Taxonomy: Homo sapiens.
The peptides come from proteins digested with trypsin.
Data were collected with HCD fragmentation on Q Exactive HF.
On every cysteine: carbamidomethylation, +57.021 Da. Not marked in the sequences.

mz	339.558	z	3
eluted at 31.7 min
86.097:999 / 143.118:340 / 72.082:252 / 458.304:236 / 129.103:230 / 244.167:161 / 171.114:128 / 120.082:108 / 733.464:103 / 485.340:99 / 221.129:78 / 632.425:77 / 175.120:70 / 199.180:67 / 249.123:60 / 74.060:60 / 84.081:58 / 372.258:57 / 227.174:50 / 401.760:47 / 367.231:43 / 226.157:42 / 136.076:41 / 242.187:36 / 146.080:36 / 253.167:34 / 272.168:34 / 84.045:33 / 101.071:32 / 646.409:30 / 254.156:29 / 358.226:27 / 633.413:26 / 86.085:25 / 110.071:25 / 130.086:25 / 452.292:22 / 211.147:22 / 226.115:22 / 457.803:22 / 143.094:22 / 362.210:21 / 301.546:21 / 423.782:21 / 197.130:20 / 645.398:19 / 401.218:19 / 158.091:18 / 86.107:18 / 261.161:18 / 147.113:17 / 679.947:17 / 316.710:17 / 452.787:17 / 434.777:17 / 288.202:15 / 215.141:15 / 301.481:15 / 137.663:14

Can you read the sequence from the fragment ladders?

At charge 3+, a precursor m/z of 339.558 gives a neutral mass of 1015.652 Da.

The y series is read from the C-terminus and starts from water plus a proton (19.018):
y1 147.113: +128.095 = K
y2 244.167: +97.054 = P
y3 372.258: +128.091 = K
y4 485.340: +113.082 = L/I
y5 632.425: +147.085 = F
y6 733.464: +101.039 = T
Gap from the last y ion to MH+: 283.20 = an unread stretch

b series | from N-terminus | start H+ (1.007):
b2 171.114: +170.107 = a gap, perhaps A + V, or G + L/I
b 645.398: +474.284 = an unread stretch
What is left from the last b ion to MH+ less water: 353.25 = an unread stretch

Joining the ladders at b 171.114 and y 733.464: 113.09 = L/I

The steps fix [170.107]LTFLKPK, where a mass stands for residues that they leave open. Leu and Ile weigh the same, so both are written L.

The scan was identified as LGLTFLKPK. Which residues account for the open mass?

- LG: calculated 170.106, observed 170.107
Calculated mass 1015.643 Da; observed 1015.652 Da.

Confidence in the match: 99%
Peak identities:
- y1 2+, 74.060
- imm. K-NH3, 84.081
- imm. L/I, 86.097
- imm. F, 120.082
- y1-H2O, 129.103
- y1-NH3, 130.086
- a2, 143.118
- y1, 147.113
- b2, 171.114
- internal LT-H2O, 197.130
- internal LT, 215.141
- internal TF-CO, 221.129
- y2-H2O, 226.157
- internal LK, 242.187
- y2, 244.167
- internal TF, 249.123
- internal FL, 261.161
- y5 2+, 316.710
- y6-H2O 2+, 358.226
- internal LTF, 362.210
- y6 2+, 367.231
- y3, 372.258
- y7 2+, 423.782
- y8 2+, 452.292
- y4, 485.340
- y5, 632.425
- b6, 645.398
- y6, 733.464